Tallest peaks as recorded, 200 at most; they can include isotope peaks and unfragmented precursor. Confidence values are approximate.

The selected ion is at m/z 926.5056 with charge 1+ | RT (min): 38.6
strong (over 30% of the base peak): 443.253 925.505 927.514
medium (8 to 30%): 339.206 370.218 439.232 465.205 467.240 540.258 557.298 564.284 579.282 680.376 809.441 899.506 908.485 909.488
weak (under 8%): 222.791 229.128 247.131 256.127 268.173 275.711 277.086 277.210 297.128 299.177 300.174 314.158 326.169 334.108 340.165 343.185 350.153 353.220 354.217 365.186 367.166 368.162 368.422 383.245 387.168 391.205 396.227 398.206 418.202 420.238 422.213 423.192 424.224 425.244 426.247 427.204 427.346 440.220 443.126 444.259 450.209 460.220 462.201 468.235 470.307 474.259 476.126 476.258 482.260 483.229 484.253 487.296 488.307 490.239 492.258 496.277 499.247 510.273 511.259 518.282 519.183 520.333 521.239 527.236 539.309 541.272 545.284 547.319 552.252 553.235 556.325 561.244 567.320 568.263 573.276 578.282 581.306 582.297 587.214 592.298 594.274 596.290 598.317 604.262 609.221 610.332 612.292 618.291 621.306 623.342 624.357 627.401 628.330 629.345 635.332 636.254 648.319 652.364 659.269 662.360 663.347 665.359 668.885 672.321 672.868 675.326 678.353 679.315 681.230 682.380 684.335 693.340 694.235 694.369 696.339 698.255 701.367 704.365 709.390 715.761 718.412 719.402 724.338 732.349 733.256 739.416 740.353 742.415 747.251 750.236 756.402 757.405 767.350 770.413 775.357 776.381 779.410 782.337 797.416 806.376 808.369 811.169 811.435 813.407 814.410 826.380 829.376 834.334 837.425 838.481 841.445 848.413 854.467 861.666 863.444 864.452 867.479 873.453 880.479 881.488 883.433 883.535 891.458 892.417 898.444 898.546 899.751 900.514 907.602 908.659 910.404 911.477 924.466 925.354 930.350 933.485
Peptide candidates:
#1 GLQANPVEV | confident
Elemental formula: C40H67N11O14 | Calculated monoisotopic mass: 925.4869 Da | Precursor mass error: +12.3 ppm | Intensity explained: 26% | Bonds covered: 7 of 8 | From protein: Insulin gene enhancer protein ISL-1 (ISL1, P61371)
Assignments: y2 = 247.131, y4 = 443.253, y5 = 557.298, y6 = 628.330, y7 = 756.402, b3 = 299.177, b4 = 370.218, b5 = 484.253, b6 = 581.306, b7 = 680.376, b8 = 809.441, y4-H2O = 425.244, y5-NH3 = 540.258, y6-H2O = 610.332, b5-NH3 = 467.240, b6-NH3 = 564.284, b7-H2O = 662.360, b7-NH3 = 663.347, precursor-H2O = 908.485, internal PVE = 326.169, internal NPVE = 440.220, y4-H2O 13C = 426.247, y4 13C = 444.259, b5-NH3 13C = 468.235, y7 13C = 757.405, precursor-H2O 13C = 909.488

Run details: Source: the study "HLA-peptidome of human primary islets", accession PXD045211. Sample species: Homo sapiens. The sample: material: pancreatic islets; clinical group: non-diabetic donor; treatment: none (untreated); extract: HLA class I-bound peptides (W6/32 immunoprecipitation). No enzymatic digestion preceded the measurement of these peptides. The data come from timsTOF SCP.